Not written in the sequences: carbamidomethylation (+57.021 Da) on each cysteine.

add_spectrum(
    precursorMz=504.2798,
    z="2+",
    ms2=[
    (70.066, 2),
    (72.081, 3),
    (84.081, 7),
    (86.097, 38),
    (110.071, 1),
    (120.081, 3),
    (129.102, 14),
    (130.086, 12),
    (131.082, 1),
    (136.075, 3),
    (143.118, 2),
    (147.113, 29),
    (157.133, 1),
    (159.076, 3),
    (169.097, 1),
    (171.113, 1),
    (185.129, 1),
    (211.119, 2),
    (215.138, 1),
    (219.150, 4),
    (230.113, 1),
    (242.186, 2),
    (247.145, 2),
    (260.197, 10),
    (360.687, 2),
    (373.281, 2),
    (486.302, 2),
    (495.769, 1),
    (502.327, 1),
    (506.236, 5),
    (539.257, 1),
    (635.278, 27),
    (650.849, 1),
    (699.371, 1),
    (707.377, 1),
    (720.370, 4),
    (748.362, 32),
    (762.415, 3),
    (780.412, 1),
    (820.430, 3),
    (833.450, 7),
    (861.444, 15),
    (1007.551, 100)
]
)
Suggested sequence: ARYDEIIK
Estimated probability: 0.99
Competing matches: none close
Calculated mass: 1006.5447 Da
Matched intensity: 88%
Cleavages seen: 5 of 7
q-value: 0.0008
Measured neutral mass: 1006.545 Da
Order not fixed by the main ion series: A1-R2, Y3-D4
Assignments:
84.081: Imm-K-NH3
86.097: Imm-L/I
129.102: y1-H2O
130.086: y1-NH3
136.075: Imm-Y
147.113: y1
211.119: b2-NH3
242.186: y2-H2O
260.197: y2
373.281: y3
495.769: precursor-NH3^2
502.327: y4
506.236: b4
635.278: b5
720.370: a6
748.362: b6
780.412: y6
833.450: a7
861.444: b7
1007.551: precursor

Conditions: Sampled organism(s): Arabidopsis thaliana. Sample conditions: strain: Col-0; material: root; treatment: biotin 150 µM, 1 h; extract: streptavidin pull-down of biotinylated proteins. Protein digestion was performed with trypsin. Note that the instrument was Q Exactive HF. The peak lists were processed by MaxQuant, which moves fragments of known charge to their 1+ m/z.